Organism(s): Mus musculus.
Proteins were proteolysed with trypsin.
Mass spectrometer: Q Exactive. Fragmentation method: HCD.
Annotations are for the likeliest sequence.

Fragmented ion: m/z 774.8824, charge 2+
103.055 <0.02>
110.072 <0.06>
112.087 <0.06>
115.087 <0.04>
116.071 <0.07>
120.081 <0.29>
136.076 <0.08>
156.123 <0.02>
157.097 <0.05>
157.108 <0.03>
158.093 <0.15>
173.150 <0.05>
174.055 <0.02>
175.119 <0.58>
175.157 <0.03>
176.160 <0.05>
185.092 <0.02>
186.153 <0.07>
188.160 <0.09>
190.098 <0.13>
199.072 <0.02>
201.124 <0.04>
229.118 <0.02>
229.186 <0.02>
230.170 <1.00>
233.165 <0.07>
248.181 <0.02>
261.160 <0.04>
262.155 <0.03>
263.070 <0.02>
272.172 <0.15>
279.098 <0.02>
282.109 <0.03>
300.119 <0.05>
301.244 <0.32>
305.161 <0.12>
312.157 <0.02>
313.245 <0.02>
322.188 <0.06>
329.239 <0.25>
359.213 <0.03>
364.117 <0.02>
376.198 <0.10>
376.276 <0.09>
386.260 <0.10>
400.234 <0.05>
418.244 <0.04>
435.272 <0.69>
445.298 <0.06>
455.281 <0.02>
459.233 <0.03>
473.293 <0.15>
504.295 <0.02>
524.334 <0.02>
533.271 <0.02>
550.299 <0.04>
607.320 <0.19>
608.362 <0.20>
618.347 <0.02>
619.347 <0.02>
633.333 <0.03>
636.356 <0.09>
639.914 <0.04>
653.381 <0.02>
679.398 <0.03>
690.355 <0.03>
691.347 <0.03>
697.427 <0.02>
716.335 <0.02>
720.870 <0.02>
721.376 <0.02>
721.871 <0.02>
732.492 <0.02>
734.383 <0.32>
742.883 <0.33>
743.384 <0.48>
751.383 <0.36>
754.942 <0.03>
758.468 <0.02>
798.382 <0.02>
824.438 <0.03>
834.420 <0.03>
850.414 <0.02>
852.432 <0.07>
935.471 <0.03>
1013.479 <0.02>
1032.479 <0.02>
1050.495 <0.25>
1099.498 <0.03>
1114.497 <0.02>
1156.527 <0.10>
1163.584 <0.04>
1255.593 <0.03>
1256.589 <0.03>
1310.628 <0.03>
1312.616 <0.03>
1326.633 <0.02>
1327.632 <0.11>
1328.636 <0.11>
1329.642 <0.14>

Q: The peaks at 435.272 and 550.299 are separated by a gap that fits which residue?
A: Observed 115.027, residue mass 115.027, matched to aspartate (D).

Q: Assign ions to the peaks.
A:
| m/z | ion |
|---|---|
| 112.087 | imm. R-NH3 |
| 120.081 | imm. F |
| 136.076 | imm. Y |
| 157.108 | y1-H2O |
| 158.093 | y1-NH3 |
| 175.119 | y1 |
| 230.170 | whole tag |
| 301.244 | a1 |
| 305.161 | y2-NH3 |
| 322.188 | y2 |
| 329.239 | b1 |
| 364.117 | int(DTM(ox)) |
| 386.260 | b2 |
| 418.244 | y3-NH3 |
| 435.272 | y3 |
| 445.298 | a3 |
| 455.281 | b3-H2O |
| 473.293 | b3 |
| 533.271 | y4-NH3 |
| 550.299 | y4 |
| 608.362 | a4 |
| 618.347 | b4-H2O |
| 633.333 | y5-CH4SO |
| 636.356 | b4 |
| 734.383 | y6-CH4SO |
| 742.883 | prec-CH4SO(2+) |
| 743.384 | prec-CH4SO(2+)+i |
| 751.383 | b5 |
| 798.382 | y6 |
| 824.438 | a6 |
| 834.420 | b6-H2O |
| 852.432 | b6 |
| 935.471 | b7-CH4SO |
| 1050.495 | b8-CH4SO |
| 1114.497 | b8 |
| 1156.527 | y10-CH4SO |
| 1163.584 | b9-CH4SO |

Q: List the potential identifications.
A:
1. (tmt)-VGSYDTM(ox)DLFR (confidence 99%)

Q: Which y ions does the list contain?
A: y1, y2, y3, y4 and y6.